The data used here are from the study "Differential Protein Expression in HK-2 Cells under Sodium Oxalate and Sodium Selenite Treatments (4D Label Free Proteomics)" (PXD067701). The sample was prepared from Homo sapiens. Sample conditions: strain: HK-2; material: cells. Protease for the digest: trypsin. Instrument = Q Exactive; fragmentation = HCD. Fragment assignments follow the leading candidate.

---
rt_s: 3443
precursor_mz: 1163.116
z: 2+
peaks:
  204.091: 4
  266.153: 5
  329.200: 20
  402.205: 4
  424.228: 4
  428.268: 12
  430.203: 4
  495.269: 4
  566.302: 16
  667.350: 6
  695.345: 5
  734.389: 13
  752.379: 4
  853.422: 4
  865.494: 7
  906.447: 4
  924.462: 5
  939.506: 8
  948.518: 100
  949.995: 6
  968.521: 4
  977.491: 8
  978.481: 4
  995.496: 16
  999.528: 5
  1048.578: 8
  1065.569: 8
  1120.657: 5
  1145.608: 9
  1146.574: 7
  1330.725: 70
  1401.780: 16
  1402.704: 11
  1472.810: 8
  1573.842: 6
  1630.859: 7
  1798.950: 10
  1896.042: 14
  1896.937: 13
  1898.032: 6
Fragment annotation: 266.153 [int. PPA] | 329.200 [y3] | 402.205 [a5] | 428.268 [y4] | 430.203 [b5] | 667.350 [a8] | 695.345 [b8] | 752.379 [b9] | 853.422 [b10] | 906.447 [b11-H2O] | 924.462 [b11] | 939.506 [y20-H2O 2+] | 948.518 [y20 2+] | 968.521 [y9] | 977.491 [b12-H2O] | 995.496 [b12] | 1048.578 [y22 2+] | 1065.569 [y10] | 1145.608 [y11-NH3] | 1330.725 [y13] | 1401.780 [y14] | 1472.810 [y15] | 1573.842 [y16] | 1630.859 [y17] | 1798.950 [y19] | 1896.042 [y20]
Peptide candidates:
1. GDGVTPPAGTAAPAPPPLSQDVPGR (prob. 0.90)
Modifications: none; Molecular formula: C101H161N29O34; Calculated monoisotopic mass: 2324.1761 Da; Matched intensity: 78%; Bond coverage: 12 of 24; Protein's organism: Homo sapiens; Residues whose order the peaks leave open: G1-G3, V4-T5, P7-A8, P13-P15, P17-D21, P23-R25